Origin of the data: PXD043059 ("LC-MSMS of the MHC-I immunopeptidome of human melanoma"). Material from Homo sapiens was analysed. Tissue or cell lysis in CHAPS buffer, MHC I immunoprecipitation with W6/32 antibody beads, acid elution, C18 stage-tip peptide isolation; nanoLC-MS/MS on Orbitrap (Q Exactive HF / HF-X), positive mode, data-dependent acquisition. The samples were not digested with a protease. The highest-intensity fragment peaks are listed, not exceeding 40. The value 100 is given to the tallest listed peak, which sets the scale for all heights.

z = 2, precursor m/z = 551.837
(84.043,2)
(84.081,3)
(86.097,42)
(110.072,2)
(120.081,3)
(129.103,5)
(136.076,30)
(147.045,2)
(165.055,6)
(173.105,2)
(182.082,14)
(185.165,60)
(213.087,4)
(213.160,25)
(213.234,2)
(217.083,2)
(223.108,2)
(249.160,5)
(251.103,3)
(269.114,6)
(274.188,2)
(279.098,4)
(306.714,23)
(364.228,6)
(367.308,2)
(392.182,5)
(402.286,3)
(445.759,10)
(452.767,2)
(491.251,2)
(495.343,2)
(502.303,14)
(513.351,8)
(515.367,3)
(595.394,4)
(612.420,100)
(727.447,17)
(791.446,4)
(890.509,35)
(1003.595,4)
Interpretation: VLYDPLKRV (0.99)
Monoisotopic mass: 1101.6546 Da
Bonds covered: 7 of 8
Order not fixed by the main ion series: R8-V9
Ion assignments: 274.188 = y2; 402.286 = y3; 515.367 = y4; 612.420 = y5; 306.714 = y5 2+; 727.447 = y6; 364.228 = y6 2+; 890.509 = y7; 445.759 = y7 2+; 1003.595 = y8; 502.303 = y8 2+; 213.160 = b2; 491.251 = b4; 595.394 = y5-NH3; 185.165 = a2; 213.087 = int. DP; 251.103 = int. YD-CO; 279.098 = int. YD; 392.182 = int. LYD; 495.343 = int. PLKR; 84.081 = imm K-NH3; 86.097 = imm L/I; 136.076 = imm Y